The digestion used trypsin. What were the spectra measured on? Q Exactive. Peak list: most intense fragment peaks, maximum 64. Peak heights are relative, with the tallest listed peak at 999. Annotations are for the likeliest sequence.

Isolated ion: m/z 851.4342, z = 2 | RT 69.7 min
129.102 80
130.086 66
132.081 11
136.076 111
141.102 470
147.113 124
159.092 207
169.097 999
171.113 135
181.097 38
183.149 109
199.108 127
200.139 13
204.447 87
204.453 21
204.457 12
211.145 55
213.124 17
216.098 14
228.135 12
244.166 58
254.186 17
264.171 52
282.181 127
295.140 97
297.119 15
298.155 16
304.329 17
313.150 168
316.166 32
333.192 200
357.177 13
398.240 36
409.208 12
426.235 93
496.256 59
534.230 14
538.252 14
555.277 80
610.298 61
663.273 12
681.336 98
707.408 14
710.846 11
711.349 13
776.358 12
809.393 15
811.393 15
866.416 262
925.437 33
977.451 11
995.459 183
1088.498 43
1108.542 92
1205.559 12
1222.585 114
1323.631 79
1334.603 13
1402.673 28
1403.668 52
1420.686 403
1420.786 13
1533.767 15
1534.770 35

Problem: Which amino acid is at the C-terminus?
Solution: K, lysine.

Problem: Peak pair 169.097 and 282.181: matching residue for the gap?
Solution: The match is leucine or isoleucine (L/I): gap 113.084, residue mass 113.084.

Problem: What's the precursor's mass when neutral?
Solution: 1700.854 Da, the result of (m/z minus 1.00728) times 2.

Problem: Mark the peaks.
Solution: [(147.113, "y1+ +K"), (333.192, "y2+ +W"), (496.256, "y3+ +Y"), (610.298, "y4+ +N"), (681.336, "y5+ +A"), (809.393, "y6+ +Q"), (866.416, "y7+ +G"), (995.459, "y8+ +E"), (1108.542, "y9+ +L"), (1222.585, "y10+ +N"), (1323.631, "y11+ +T"), (1420.686, "y12+ +P"), (710.846, "y12++"), (1533.767, "y13+ +I"), (169.097, "b2+ +AP"), (282.181, "b3+ +I"), (707.408, "b7+"), (129.102, "y1-H2O+"), (130.086, "y1-NH3+"), (316.166, "y2-NH3+"), (977.451, "y8-H2O+"), (1205.559, "y10-NH3+"), (1402.673, "y12-H2O+"), (1403.668, "y12-NH3+"), (264.171, "b3-H2O+"), (141.102, "a2+"), (254.186, "a3+"), (171.113, "PT-CO internal"), (181.097, "PT-H2O internal"), (183.149, "PI-CO internal"), (199.108, "PT internal"), (200.139, "NL-CO internal"), (211.145, "PI internal"), (216.098, "TN internal"), (228.135, "NL internal"), (295.140, "PTN-H2O internal"), (313.150, "PTN internal"), (357.177, "NLE internal"), (426.235, "IPTN internal"), (555.277, "PTNLE internal"), (136.076, "Imm-Y"), (159.092, "Imm-W"), (711.349, "y12++ isotope")]

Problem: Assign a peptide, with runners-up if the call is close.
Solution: {"APIPTNLEGQANYWK": "99%"}

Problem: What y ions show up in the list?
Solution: y1, y2, y3, y4, y5, y6, y7, y8, y9, y10, y11, y12 and y13.

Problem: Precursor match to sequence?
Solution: Computed m/z 851.4334, giving +1.0 ppm error.

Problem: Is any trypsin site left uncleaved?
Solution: Missed cleavages: none.

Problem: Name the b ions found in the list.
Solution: b2, b3 and b7.